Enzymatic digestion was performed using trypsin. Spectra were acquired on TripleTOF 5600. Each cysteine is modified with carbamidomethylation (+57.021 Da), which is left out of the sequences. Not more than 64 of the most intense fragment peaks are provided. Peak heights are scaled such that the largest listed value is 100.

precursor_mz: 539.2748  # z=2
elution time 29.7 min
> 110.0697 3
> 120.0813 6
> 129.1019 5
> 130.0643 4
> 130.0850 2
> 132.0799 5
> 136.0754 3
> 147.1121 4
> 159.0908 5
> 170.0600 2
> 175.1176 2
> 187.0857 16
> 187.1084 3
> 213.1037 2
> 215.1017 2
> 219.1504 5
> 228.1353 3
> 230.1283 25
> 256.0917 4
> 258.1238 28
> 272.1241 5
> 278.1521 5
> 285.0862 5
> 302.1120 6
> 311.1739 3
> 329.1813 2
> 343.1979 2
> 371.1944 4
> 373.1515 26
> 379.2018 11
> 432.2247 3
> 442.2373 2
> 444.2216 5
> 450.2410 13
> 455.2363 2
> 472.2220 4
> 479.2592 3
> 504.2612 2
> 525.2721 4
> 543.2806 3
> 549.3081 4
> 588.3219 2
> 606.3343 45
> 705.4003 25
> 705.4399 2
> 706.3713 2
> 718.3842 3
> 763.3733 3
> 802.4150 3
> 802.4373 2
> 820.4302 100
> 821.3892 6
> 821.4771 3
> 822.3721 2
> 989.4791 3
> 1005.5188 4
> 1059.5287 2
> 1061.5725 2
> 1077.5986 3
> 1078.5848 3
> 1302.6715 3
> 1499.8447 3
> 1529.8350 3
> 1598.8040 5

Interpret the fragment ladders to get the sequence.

The neutral mass calculated from the precursor m/z 539.2748 and charge 2+ is 1076.535 Da.

Stepping through the y ions from the C-terminus, beginning from water plus a proton (19.018):
y1 147.1121: +128.0943 = K
y2 278.1521: +131.0400 = M
y3 379.2018: +101.0497 = T
y4 450.2410: +71.0392 = A
y5 549.3081: +99.0671 = V
y6 606.3343: +57.0262 = G
y7 705.4003: +99.0660 = V
y8 820.4302: +115.0299 = D
The whole peptide (MH+) lies 257.11 above the last y ion, matching a gap (could be A + W, or E + Q, in either order)

b series from the N-terminal end, starting value H+ (1.007):
b2 258.1238: +257.1165 = a gap (could be A + W, or E + Q, in either order)
b3 373.1515: +115.0277 = D
b4 472.2220: +99.0705 = V

So far the sequence reads <gap 257.1165>DVGVATMK, with masses in place of the unread parts.

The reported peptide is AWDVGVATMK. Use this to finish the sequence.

The gap of 257.1165 is AW, calculated 257.116.
Its calculated mass is 1076.532 Da, and the precursor gives 1076.535.

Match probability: 99%
What each peak is: {"y1-H2O": 129.1019, "y1-NH3": 130.0850, "y1": 147.1121, "Imm-W": 159.0908, "internal-DV-CO": 187.1084, "internal-DV": 215.1017, "internal-GVA": 228.1353, "a2": 230.1283, "b2": 258.1238, "internal-DVG": 272.1241, "y2": 278.1521, "internal-WD": 302.1120, "internal-GVAT": 329.1813, "internal-DVGV": 371.1944, "b3": 373.1515, "y3": 379.2018, "y4-H2O": 432.2247, "y4": 450.2410, "b4": 472.2220, "y5": 549.3081, "y6-H2O": 588.3219, "y6": 606.3343, "y7": 705.4003, "y8-H2O": 802.4150, "y8": 820.4302, "y9-NH3": 989.4791}